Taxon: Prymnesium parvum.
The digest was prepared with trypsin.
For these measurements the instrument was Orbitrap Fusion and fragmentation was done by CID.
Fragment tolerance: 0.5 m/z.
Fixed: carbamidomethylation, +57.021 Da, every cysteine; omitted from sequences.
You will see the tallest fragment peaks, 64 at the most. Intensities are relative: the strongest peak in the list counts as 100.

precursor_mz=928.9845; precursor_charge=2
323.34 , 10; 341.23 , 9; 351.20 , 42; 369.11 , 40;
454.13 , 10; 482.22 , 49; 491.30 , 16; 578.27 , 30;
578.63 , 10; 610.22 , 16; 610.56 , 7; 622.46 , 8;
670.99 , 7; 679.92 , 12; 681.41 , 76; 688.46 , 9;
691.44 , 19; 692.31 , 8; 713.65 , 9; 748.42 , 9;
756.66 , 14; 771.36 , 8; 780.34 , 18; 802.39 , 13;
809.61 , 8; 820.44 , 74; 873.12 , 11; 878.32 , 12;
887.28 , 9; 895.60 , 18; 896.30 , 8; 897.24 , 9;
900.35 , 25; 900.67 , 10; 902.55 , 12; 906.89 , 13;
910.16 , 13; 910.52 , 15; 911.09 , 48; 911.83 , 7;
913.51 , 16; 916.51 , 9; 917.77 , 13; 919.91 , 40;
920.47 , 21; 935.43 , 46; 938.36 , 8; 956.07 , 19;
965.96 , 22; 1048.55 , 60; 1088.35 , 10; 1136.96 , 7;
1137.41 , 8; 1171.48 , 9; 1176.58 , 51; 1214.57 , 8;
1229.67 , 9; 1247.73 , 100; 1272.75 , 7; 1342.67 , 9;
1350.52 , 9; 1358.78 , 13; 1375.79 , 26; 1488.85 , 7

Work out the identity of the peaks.
491.30 → y4
578.27 → y5 +S
691.44 → y6 +L
820.44 → y7 +E
935.43 → y8 +D
1048.55 → y9 +I
1176.58 → y10 +Q
1247.73 → y11 +A
1375.79 → y12 +Q
688.46 → y12++
1488.85 → y13 +L
780.34 → y14++ +A
369.11 → b4
482.22 → b5 +L
610.22 → b6 +Q
681.41 → b7 +A
802.39 → y7-H2O
1229.67 → y11-H2O
1358.78 → y12-NH3
771.36 → y14-H2O++
351.20 → b4-H2O
341.23 → a4
919.91 → precursor-H2O++
692.31 → y6 13C

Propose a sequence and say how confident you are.
[-17.0265]-QVSALQAQIDELSSTRK
Probability correct: 99%